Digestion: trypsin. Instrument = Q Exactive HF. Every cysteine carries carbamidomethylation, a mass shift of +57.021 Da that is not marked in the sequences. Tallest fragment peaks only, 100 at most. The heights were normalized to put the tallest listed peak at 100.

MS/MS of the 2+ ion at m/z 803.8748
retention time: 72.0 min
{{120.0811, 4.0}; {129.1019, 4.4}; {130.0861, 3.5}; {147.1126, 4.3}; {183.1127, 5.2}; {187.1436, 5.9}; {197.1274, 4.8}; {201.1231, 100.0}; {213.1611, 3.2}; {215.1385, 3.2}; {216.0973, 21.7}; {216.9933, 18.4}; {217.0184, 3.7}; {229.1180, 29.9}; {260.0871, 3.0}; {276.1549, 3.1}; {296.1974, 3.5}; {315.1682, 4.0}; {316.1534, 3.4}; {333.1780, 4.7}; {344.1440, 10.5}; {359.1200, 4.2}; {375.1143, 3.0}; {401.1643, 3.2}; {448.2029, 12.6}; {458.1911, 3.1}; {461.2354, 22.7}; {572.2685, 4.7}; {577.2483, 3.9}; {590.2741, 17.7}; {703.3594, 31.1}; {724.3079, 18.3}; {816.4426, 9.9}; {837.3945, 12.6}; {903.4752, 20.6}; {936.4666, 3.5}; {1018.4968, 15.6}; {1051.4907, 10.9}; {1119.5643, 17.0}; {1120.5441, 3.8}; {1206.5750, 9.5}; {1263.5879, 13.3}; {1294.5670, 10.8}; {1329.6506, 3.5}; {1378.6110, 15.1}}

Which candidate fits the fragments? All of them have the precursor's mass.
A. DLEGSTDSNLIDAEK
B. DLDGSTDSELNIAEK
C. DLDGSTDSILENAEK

Option C, DLDGSTDSILENAEK. Compare the matched b and y ions: 4 for A, 12 for B and 15 for C.

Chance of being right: 0.99
Fragment matches: a2 at 201.1231, y6 at 703.3594, b2 at 229.1180, y4 at 461.2354, y8 at 903.4752, y5 at 590.2741, y10 at 1119.5643, y9 at 1018.4968, y13 at 1378.6110, y12 at 1263.5879, b3 at 344.1440, y7 at 816.4426, y11 at 1206.5750, y5-H2O at 572.2685, y1-H2O at 129.1019, y1 at 147.1126, y1-NH3 at 130.0861, a3 at 316.1534, b4 at 401.1643, y2 at 276.1549, int. DGS at 260.0871